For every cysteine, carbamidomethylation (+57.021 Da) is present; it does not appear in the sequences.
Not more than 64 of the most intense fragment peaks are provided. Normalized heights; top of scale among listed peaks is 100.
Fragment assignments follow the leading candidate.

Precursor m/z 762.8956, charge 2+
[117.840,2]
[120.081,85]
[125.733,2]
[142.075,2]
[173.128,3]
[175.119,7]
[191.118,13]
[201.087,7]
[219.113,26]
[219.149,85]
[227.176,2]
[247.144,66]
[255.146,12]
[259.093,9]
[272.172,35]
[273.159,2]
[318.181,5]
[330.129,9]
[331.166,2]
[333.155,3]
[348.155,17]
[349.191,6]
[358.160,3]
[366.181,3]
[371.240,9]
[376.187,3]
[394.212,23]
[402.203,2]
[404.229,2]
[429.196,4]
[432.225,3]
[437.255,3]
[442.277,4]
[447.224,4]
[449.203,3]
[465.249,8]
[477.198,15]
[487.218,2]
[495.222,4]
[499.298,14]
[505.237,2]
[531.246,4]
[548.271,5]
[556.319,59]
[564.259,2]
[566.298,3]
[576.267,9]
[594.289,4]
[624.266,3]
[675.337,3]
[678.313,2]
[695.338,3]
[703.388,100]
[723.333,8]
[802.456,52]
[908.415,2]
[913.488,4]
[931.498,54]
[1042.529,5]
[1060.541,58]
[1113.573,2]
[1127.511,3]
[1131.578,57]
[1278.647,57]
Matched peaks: {"120.08": "imm(F)", "175.12": "y1", "191.12": "int. FA-CO", "201.09": "int. AE", "219.11": "int. FA", "219.15": "a2", "247.14": "b2", "255.15": "y2-NH3", "259.09": "int. EE", "272.17": "y2", "318.18": "int. VFA", "330.13": "int. AEE", "333.16": "int. FGGA", "348.16": "int. FAE", "358.16": "int. EEV", "371.24": "y3", "376.19": "int. EVF", "394.21": "b3", "429.20": "int. AEEV", "437.26": "a4", "442.28": "y4", "447.22": "int. VFAE", "465.25": "b4", "477.20": "int. FAEE", "499.30": "y5", "556.32": "y6", "566.30": "y11++", "594.29": "b5", "695.34": "a6", "703.39": "y7", "723.33": "b6", "802.46": "y8", "913.49": "y9-H2O", "931.50": "y9", "1042.53": "y10-H2O", "1060.54": "y10", "1113.57": "y11-H2O", "1131.58": "y11", "1278.65": "y12"}
Best match: FVFAEEVFGGAVPR - 0.99
Calculated monoisotopic mass: 1523.7773 Da
Precursor error: -0.4 ppm
Share of listed intensity explained: 93%
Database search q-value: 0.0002
Order taken from the database: F1-V2

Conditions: Digested with trypsin. Mass spectrometer Orbitrap Exploris 480, fragmentation HCD.